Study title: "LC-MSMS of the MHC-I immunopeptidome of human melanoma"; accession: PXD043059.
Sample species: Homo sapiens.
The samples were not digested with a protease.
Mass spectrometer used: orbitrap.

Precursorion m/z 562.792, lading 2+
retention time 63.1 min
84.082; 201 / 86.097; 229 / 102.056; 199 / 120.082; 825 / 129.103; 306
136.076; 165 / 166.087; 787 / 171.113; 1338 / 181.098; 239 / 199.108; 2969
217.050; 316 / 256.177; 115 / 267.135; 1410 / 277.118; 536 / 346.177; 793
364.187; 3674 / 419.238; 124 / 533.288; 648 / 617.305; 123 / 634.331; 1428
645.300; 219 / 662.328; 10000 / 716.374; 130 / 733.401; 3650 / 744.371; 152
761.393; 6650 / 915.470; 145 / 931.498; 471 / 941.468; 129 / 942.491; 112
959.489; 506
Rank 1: RVYNEVPTF
Confidence: 99%
Mods: none | Bond coverage: 7 of 8 | Protein match: DnaJ homolog subfamily C member 13 (DNAJC13, O75165) | Organism: Homo sapiens | Measured neutral mass: 1123.569 Da | Stretches of unproven order: R1-V2
Ion assignments: y1 (166.087), y2 (267.135), y3 (364.187), b2 (256.177), b3 (419.238), b4 (533.288), b5 (662.328), b6 (761.393), b8 (959.489), y3-18 (346.177), b5-17 (645.300), b6-17 (744.371), a5 (634.331), a6 (733.401), a8 (931.498), int. PT-28 (171.113), int. PT-18 (181.098), int. PT (199.108), imm. E (102.056), imm. F (120.082), imm. Y (136.076)